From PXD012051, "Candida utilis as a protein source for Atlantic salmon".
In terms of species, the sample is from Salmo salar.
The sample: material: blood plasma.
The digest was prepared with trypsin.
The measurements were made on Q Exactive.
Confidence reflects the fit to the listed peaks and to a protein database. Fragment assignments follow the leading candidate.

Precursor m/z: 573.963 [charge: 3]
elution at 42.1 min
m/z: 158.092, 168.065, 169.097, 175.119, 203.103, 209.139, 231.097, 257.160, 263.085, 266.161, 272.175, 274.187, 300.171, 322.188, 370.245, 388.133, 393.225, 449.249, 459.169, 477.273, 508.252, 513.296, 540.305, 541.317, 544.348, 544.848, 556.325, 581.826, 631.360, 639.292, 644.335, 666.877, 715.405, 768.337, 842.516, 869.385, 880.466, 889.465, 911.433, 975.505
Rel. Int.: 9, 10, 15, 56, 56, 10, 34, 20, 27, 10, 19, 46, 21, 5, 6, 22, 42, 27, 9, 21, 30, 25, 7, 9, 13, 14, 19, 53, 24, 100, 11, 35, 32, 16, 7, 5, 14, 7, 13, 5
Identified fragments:
- 158.092: y1-17
- 169.097: internal-PA
- 175.119: y1
- 257.160: y2-17
- 263.085: a2
- 266.161: internal-HK
- 274.187: y2
- 388.133: b3
- 449.249: y8^2
- 459.169: b4
- 477.273: y13^3
- 513.296: y9^2
- 581.826: y10^2
- 631.360: y11^2
- 644.335: y6
- 666.877: y12^2
- 715.405: y13^2
- 880.466: y8-17
Shortlist:
1) C(pyrocam)FPAVHKPRPSGEVR | moderate, 75%